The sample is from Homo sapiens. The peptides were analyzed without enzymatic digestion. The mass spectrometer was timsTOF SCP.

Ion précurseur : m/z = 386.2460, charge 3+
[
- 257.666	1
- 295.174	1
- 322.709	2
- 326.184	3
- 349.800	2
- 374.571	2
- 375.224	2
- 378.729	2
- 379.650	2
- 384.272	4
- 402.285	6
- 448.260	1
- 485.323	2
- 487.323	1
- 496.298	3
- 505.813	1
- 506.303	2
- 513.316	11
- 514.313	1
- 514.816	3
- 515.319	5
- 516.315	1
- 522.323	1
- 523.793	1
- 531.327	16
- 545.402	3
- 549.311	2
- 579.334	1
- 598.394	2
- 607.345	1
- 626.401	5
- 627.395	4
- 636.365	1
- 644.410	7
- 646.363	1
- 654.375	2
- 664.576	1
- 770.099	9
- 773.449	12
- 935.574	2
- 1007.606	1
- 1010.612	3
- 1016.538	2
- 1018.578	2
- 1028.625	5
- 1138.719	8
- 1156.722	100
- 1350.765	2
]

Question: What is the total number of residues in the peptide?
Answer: It has 9 residues.

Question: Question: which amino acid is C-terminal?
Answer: Lysine (K).

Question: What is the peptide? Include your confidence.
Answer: RVKELEVRK (99%)

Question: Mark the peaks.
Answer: y3 +VRK 402.285, y4 +E 531.327, y5 +L 644.410, y5 2+ 322.709, y6 +E 773.449, b3 +RVK 384.272, b4 +E 513.316, b5 +L 626.401, b8 +EVR 1010.612, b8 2+ 505.813, a4 485.323, parent 1156.722, b4 13C 514.313, b5 13C 627.395

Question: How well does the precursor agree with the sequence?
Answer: +6.4 ppm, based on a calculated m/z of 386.2435.